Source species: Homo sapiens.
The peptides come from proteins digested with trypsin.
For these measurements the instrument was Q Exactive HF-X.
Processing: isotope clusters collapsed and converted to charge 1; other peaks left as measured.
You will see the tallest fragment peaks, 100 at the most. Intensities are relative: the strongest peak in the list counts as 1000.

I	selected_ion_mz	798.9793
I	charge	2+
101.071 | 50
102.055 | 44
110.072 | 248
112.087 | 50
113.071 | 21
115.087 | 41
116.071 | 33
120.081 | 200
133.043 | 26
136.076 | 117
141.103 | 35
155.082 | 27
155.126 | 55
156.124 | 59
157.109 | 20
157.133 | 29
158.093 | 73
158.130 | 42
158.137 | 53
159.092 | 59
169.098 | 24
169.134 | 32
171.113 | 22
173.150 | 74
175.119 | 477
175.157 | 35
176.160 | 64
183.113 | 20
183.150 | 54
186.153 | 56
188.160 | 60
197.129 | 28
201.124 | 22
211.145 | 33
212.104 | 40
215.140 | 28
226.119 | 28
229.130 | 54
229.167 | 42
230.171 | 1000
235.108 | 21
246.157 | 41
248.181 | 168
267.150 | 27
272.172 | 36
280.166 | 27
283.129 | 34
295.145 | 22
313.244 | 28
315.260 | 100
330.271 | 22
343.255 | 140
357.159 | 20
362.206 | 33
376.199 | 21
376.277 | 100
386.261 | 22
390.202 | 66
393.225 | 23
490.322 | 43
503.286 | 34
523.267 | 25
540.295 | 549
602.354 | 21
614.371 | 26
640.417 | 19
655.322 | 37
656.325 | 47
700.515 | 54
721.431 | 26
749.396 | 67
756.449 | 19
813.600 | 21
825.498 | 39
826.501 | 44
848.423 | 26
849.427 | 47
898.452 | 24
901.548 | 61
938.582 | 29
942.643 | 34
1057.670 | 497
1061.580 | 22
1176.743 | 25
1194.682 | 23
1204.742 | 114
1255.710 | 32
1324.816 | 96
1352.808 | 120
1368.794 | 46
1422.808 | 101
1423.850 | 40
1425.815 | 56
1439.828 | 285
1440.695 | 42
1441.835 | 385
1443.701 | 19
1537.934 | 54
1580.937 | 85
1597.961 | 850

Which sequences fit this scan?
[TMT6plex]-LK[TMT6plex]LEDFFAR - firm

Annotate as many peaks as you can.
175.119 -> y1, 246.157 -> y2, 393.225 -> y3, 540.295 -> y4, 655.322 -> y5, 343.255 -> b1, 700.515 -> b2, 813.600 -> b3, 942.643 -> b4, 1057.670 -> b5, 1204.742 -> b6, 157.109 -> y1-H2O, 158.093 -> y1-NH3, 229.130 -> y2-NH3, 376.199 -> y3-NH3, 523.267 -> y4-NH3, 315.260 -> a1, 1176.743 -> a6, 102.055 -> immonium E, 112.087 -> immonium R-NH3, 120.081 -> immonium F, 230.171 -> tag ion

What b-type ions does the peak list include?
b1, b2, b3, b4, b5 and b6.

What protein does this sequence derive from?
Glucose-6-phosphate 1-dehydrogenase (G6PD, P11413), residues 96 to 104.

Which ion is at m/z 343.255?
The signal at m/z 343.255 is annotated b1: the first residue (L), charge 1+.

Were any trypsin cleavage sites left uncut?
Yes, 1: after K2.